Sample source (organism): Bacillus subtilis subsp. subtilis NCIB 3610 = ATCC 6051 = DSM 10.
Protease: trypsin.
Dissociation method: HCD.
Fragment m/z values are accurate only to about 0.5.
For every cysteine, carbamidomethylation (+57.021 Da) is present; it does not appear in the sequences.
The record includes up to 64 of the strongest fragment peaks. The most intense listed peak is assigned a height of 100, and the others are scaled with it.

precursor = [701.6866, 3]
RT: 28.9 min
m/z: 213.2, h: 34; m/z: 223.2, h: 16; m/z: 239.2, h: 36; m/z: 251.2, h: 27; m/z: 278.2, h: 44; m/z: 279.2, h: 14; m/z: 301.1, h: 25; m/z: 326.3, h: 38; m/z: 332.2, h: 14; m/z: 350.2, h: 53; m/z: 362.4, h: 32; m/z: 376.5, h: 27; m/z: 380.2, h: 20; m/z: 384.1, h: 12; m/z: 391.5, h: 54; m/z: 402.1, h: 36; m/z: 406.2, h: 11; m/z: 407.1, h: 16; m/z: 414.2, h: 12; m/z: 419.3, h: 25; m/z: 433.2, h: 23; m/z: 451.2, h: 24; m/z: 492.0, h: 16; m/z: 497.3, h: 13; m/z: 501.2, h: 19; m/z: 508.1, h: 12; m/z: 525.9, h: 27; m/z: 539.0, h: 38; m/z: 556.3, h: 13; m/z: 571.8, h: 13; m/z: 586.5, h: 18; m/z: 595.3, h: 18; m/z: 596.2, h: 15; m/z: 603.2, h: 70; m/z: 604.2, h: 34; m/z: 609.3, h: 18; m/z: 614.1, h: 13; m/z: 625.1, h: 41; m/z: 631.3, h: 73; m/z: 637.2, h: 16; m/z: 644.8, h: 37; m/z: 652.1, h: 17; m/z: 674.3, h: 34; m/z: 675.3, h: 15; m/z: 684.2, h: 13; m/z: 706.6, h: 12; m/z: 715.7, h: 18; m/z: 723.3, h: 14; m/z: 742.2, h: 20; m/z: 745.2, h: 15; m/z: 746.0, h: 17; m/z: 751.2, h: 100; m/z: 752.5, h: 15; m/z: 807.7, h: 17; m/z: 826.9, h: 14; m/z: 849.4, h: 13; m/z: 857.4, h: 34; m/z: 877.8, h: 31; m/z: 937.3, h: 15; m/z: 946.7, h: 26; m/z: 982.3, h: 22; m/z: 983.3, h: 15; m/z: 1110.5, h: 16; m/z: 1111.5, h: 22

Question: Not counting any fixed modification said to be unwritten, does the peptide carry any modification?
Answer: No, nothing to report.

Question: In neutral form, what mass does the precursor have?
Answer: 2102.038 Da, i.e. (m/z − 1.00728) × 3.

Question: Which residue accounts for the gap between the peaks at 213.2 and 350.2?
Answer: For a gap of 137.0, the match is histidine (H), with residue mass 137.1.

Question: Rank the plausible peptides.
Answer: VIHTYHIEGAGGGHAPDIMK (firm)

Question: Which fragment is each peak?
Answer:
- 213.2: b(2)
- 278.2: y(2)
- 332.2: b(3)-H2O
- 350.2: b(3)
- 376.5: b(6)++
- 391.5: y(3)
- 406.2: y(7)++
- 414.2: y(13)+++
- 433.2: b(4)-H2O or b(7)++
- 451.2: b(4)
- 492.0: y(10)++
- 497.3: b(8)++ or y(15)+++
- 501.2: b(15)+++
- 525.9: b(9)++
- 571.8: b(17)+++
- 603.2: y(5)
- 604.2: y(5) 13C
- 609.3: b(12)-H2O++ or b(18)+++
- 614.1: b(5)
- 631.3: y(18)+++
- 674.3: y(6)
- 675.3: y(6) 13C
- 715.7: b(14)++
- 745.2: y(15)++
- 751.2: b(15)++ or b(6)
- 826.9: y(16)++
- 857.4: b(17)++
- 877.8: y(17)++
- 982.3: y(10)
- 983.3: y(10) 13C
- 1110.5: y(12)

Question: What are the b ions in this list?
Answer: b2, b3, b4, b5, b6, b9, b14, b15 and b17.